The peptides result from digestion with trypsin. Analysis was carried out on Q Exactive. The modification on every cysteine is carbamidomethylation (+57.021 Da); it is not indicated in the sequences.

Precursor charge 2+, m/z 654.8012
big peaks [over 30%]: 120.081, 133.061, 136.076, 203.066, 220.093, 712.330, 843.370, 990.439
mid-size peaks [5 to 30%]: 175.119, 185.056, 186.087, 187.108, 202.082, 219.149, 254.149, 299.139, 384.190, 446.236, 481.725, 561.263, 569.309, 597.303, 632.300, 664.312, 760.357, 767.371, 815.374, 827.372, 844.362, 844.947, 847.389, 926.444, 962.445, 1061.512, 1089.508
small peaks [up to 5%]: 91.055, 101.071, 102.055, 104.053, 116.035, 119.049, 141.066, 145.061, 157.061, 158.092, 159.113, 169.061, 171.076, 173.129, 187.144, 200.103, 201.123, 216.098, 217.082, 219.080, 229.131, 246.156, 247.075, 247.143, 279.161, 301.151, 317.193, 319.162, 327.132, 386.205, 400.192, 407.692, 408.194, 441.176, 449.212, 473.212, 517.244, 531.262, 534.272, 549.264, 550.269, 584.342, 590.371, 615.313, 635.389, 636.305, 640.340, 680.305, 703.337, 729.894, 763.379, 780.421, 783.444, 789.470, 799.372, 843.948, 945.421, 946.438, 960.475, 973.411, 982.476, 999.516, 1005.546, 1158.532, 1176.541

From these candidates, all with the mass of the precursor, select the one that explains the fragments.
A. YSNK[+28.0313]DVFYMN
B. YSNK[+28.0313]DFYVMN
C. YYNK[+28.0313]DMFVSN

Answer: C, YYNK[+28.0313]DMFVSN.

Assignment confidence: 90%
Identified fragments: 133.061: y1 | 220.093: y2 | 319.162: y3 | 327.132: b2 | 441.176: b3 | 597.303: b4 | 712.330: b5 | 843.370: b6 | 990.439: b7 | 1089.508: b8 | 1176.541: b9 | 116.035: y1-NH3 | 202.082: y2-H2O | 203.066: y2-NH3 | 301.151: y3-H2O | 973.411: b7-NH3 | 1158.532: b9-H2O | 299.139: a2 | 569.309: a4 | 815.374: a6 | 962.445: a7 | 1061.512: a8 | 159.113: int. VS-CO | 187.108: int. VS | 219.080: int. DM-CO | 219.149: int. FV-CO | 247.075: int. DM | 247.143: int. FV | 386.205: int. NK[+28.0313]D | 517.244: int. NK[+28.0313]DM | 549.264: int. YNK[+28.0313]D | 550.269: int. K[+28.0313]DMF | 104.053: Imm-M | 120.081: Imm-F | 136.076: Imm-Y